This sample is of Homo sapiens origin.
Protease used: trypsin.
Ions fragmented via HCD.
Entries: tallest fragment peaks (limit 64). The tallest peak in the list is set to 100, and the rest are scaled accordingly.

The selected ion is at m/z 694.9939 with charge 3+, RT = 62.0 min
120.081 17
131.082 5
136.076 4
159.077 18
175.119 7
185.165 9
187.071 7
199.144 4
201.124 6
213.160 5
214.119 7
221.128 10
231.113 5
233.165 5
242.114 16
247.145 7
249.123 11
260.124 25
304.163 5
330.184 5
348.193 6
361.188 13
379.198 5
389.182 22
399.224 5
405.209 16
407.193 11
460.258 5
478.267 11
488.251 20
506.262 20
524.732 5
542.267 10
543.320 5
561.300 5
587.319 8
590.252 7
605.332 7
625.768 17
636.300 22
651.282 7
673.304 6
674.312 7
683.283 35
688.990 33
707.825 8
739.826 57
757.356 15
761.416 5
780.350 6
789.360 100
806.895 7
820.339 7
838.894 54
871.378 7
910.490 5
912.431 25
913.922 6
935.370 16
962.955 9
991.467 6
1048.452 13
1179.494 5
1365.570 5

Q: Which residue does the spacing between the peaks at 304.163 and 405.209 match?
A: Here the gap is 101.046, a match for threonine (T) with its residue mass of 101.048.

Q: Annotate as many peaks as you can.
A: 120.081 imm F | 131.082 a2 | 159.077 b2 | 175.119 y1 | 185.165 internal VI-CO | 187.071 internal DA | 199.144 internal VV | 213.160 internal VI | 221.128 internal TF-CO | 231.113 internal TF-H2O | 242.114 b3-H2O | 247.145 internal FV | 249.123 internal TF | 260.124 b3 | 304.163 y2 | 330.184 internal TFV-H2O | 348.193 internal TFV | 379.198 a4 | 389.182 b4-H2O | 399.224 internal VIDA | 405.209 y3 | 407.193 b4 | 478.267 a5 | 488.251 b5-H2O | 506.262 b5 | 524.732 y8++ | 542.267 y4 | 587.319 b6-H2O | 590.252 y9++ | 605.332 b6 | 625.768 y10++ | 651.282 y11-CH4SO++ | 673.304 y5 | 683.283 y11++ | 688.990 parent-H2O+++ | 707.825 y12-CH4SO++ | 739.826 y12++ | 757.356 y13-CH4SO++ | 780.350 y13-H2O++ | 789.360 y13++ | 806.895 y14-CH4SO++ | 820.339 y6 | 838.894 y14++ | 871.378 y7-CH4SO | 912.431 y15++ | 935.370 y7 | 962.955 y16++ | 991.467 y17++ | 1048.452 y8 | 1179.494 y9 | 1365.570 y11

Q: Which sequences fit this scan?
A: TGTFVVIDAMLDM(ox)MHTER (prob. 0.90) or TGTFVVIDAMLDMM(ox)HTER (prob. 0.10)
The fragments leave the site open.

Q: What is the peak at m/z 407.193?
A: m/z 407.193 = b4; the first 4 residues (TGTF), charge 1+.